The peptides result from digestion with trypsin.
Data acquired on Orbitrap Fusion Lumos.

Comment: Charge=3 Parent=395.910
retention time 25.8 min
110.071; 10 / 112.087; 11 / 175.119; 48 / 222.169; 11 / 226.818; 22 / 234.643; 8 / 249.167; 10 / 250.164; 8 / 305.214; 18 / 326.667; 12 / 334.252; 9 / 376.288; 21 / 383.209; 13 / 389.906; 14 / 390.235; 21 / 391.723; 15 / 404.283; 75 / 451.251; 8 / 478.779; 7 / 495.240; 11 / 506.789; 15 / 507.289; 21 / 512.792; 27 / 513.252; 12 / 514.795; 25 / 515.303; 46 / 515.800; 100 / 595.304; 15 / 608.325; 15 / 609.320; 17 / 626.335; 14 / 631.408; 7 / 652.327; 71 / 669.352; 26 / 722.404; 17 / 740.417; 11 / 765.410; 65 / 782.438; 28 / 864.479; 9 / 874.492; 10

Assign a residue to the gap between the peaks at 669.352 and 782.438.
A gap of 113.086 fits leucine or isoleucine (L/I), residue mass 113.084.

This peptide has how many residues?
8 amino acid residues.

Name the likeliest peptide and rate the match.
(tmtpro)-VLGGSHRR - high

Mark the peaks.
110.071 is imm H; 112.087 is imm R-NH3; 175.119 is y1; 234.643 is y3²⁺; 305.214 is tag ion; 326.667 is y6-NH3²⁺; 376.288 is a1; 383.209 is y7-NH3²⁺; 389.906 is precursor-H2O³⁺; 390.235 is precursor-NH3³⁺; 391.723 is y7²⁺; 404.283 is b1; 451.251 is y3-NH3; 595.304 is y5-NH3; 631.408 is b4; 652.327 is y6-NH3; 669.352 is y6; 765.410 is y7-NH3; 782.438 is y7

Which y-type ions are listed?
y1, y3, y6 and y7.

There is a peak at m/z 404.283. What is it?
m/z 404.283: b1, the first residue (V), charge 1+.

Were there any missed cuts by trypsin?
The count is 1, after R7.

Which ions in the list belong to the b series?
b1 and b4.